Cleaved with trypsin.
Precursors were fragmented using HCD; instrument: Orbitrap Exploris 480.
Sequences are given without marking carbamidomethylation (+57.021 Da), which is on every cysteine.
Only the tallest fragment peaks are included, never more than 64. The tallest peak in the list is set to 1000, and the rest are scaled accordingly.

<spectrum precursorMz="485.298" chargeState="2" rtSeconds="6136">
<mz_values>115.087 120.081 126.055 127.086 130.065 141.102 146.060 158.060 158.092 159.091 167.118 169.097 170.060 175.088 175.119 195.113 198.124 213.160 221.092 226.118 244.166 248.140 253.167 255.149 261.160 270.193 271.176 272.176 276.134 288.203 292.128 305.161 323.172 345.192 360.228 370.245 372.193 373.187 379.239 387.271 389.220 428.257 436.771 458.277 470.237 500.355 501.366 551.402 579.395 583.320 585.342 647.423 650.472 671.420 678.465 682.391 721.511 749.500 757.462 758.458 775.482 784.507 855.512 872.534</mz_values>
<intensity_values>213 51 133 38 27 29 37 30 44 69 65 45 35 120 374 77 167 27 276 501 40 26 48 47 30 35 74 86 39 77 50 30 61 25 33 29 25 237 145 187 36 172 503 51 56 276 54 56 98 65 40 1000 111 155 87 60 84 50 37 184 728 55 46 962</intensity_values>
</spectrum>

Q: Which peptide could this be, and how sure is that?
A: PPQFIVLR (firm)

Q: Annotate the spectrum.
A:
m/z 175.12: y1
m/z 288.20: y2
m/z 387.27: y3
m/z 500.36: y4
m/z 647.42: y5
m/z 775.48: y6
m/z 872.53: y7
m/z 436.77: y7++
m/z 195.11: b2
m/z 323.17: b3
m/z 470.24: b4
m/z 583.32: b5
m/z 682.39: b6
m/z 158.09: y1-NH3
m/z 270.19: y2-H2O
m/z 271.18: y2-NH3
m/z 370.25: y3-NH3
m/z 758.46: y6-NH3
m/z 855.51: y7-NH3
m/z 428.26: y7-NH3++
m/z 305.16: b3-H2O
m/z 167.12: a2
m/z 198.12: internal-PQ-CO
m/z 213.16: internal-IV
m/z 226.12: internal-PQ
m/z 248.14: internal-QF-CO
m/z 261.16: internal-FI
m/z 276.13: internal-QF
m/z 360.23: internal-FIV
m/z 373.19: internal-PQF
m/z 389.22: internal-QFI
m/z 585.34: internal-PQFIV
m/z 120.08: immonium F

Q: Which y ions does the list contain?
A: y1, y2, y3, y4, y5, y6 and y7.

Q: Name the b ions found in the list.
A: b2, b3, b4, b5 and b6.